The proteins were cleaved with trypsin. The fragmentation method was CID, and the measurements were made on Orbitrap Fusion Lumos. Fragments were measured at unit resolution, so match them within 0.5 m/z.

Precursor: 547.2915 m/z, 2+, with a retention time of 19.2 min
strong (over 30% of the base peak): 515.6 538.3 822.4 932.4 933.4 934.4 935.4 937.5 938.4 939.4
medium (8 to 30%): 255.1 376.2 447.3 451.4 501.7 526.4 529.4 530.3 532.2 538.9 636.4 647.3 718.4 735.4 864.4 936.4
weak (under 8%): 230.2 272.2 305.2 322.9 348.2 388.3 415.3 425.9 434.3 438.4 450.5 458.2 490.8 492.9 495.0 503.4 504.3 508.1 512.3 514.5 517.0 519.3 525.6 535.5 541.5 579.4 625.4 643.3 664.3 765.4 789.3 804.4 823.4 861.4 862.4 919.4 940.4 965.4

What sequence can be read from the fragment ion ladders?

With a charge of 2+, the precursor at m/z 547.2915 amounts to 1092.568 Da as a neutral molecule.

Here is the y series, read from the C-terminus and starting from water plus a proton (19.018):
y2 272.2: +253.2 = a gap that could be P + R
y? 647.3: +375.1 = an open gap
y? 718.4: +71.1 = A
Step from the last y ion to MH+: 375.2 = A with the terminal +304.21

Beginning at a proton (1.007), read the b ions from the N-terminus:
b1 376.2: +375.2 = A with the terminal +304.21
b2 447.3: +71.1 = A
b3 504.3: +57.0 = G
b4 664.3: +160.0 = C(+57.02)
b5 735.4: +71.1 = A
b6 822.4: +87.0 = S
b7 919.4: +97.0 = P
Last b ion to whole peptide (MH+, less water): 156.2 = R

Calculated mass 1092.567 Da; matched peptide (tmtpro)-AAGC(cam)ASPR.

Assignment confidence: 99%
Fragment ions: [(255.1, "y2-17"), (272.2, "y2"), (348.2, "a1"), (376.2, "b1"), (447.3, "b2"), (504.3, "b3"), (538.3, "precursor-18^2"), (636.4, "a4"), (647.3, "y6"), (664.3, "b4"), (718.4, "y7"), (735.4, "b5"), (804.4, "b6-18"), (822.4, "b6"), (823.4, "b6 M+1"), (919.4, "b7")]